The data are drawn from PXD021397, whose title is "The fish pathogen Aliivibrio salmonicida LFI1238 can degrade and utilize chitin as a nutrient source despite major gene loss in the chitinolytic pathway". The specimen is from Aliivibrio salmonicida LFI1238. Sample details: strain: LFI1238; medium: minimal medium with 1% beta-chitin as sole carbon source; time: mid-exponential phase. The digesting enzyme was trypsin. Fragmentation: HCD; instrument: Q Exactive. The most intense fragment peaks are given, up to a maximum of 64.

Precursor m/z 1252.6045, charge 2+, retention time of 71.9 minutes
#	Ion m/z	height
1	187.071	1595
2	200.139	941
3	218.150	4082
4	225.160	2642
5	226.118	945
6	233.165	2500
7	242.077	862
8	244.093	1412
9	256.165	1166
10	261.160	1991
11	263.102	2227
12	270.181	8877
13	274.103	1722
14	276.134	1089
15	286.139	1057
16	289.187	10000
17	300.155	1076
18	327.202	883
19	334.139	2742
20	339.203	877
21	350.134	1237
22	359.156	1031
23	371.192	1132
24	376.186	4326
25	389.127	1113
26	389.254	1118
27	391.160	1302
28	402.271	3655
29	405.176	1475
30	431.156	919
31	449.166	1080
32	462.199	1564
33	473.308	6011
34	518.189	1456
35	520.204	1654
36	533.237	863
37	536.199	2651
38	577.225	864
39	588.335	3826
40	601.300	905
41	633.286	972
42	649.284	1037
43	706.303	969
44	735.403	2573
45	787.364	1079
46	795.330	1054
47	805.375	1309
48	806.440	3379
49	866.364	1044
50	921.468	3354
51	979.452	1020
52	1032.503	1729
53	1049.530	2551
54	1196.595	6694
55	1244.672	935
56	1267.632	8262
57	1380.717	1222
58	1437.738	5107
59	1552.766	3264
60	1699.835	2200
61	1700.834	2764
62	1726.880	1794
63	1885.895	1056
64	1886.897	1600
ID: GVLFDSGEFDGLAFQDAFDAIAAK
Reliability: 99%
Alternatives: none in contention
Modifications: none | Formula: C115H166N26O37 | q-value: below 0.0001 | From protein: Leucine--tRNA ligase (leuS, B6EIN2) | Position in protein: 379-402 | Protein's organism: Aliivibrio salmonicida | Neutral mass: 2503.194 Da | Stretches of unproven order: G1-L3, F4-S6, G7-E8, A23-K24
Identified fragments: y2 (218.150), y3 (289.187), y4 (402.271), y5 (473.308), y6 (588.335), y7 (735.403), y8 (806.440), y9 (921.468), y10 (1049.530), y11 (1196.595), y12 (1267.632), y13 (1380.717), y14 (1437.738), y15 (1552.766), y16 (1699.835), y18 (1885.895), b3 (270.181), b8 (805.375), y2-H2O (200.139), y10-NH3 (1032.503), b6-H2O (601.300), b8-H2O (787.364), internal GE (187.071), internal LF-CO (233.165), internal QD (244.093), internal AIA (256.165), internal LF (261.160), internal FD (263.102), internal SGE (274.103), internal FQ (276.134), internal DGL (286.139), internal DAI (300.155), internal AIAA (327.202), internal GEF (334.139), internal FDS (350.134), internal DAIA (371.192), internal LFD (376.186), internal FQD (391.160), internal AFDA (405.176), internal GEFD (449.166), internal AFQD (462.199), y16+i (1700.834), y18+i (1886.897)